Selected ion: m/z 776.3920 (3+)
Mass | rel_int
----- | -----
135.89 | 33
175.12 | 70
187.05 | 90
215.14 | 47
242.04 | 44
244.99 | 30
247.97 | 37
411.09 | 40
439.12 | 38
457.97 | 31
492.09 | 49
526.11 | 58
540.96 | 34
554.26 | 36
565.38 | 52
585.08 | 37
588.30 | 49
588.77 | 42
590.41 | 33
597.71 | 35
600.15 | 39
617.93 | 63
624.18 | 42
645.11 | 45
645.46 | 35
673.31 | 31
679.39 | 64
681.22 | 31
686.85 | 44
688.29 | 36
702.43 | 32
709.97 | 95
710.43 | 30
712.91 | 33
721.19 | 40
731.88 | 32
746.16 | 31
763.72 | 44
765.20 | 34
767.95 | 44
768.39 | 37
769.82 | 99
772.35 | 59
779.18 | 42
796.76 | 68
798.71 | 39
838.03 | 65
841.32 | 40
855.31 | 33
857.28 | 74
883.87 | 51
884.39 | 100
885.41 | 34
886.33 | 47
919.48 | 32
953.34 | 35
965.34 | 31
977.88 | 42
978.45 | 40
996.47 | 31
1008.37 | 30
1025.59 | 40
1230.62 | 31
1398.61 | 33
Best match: GTTITLTLQDEEKEYIESTR (fairly confident, 90%)
Modified residues: none | Error: +0.1 ppm | Explained intensity: 13% | Backbone bonds with an ion: 8 of 19 | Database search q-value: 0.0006 | Protein: ATP-binding region, ATPase-like (Tery_4127, Q10X89) | Protein positions: 170-189 | Residues whose order the peaks leave open: G1-I4, T5-T7, D10-E12, K13-E14, Y15-I16, E17-T19
Ion assignments:
| m/z | ion |
|---|---|
| 175.12 | y1 |
| 492.09 | y4 |
| 768.39 | y6 |
| 1025.59 | y8 |
| 1398.61 | y11 |
| 763.72 | y12²⁺ |
| 977.88 | y16²⁺ |
| 688.29 | b7 |
| 135.89 | Imm-Y |

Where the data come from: Origin (species): Trichodesmium erythraeum IMS101. The sample: strain: IMS101. Enzyme used for proteolysis: trypsin. The instrument used was Orbitrap Fusion. Expect fragment mass errors of up to 0.5 m/z.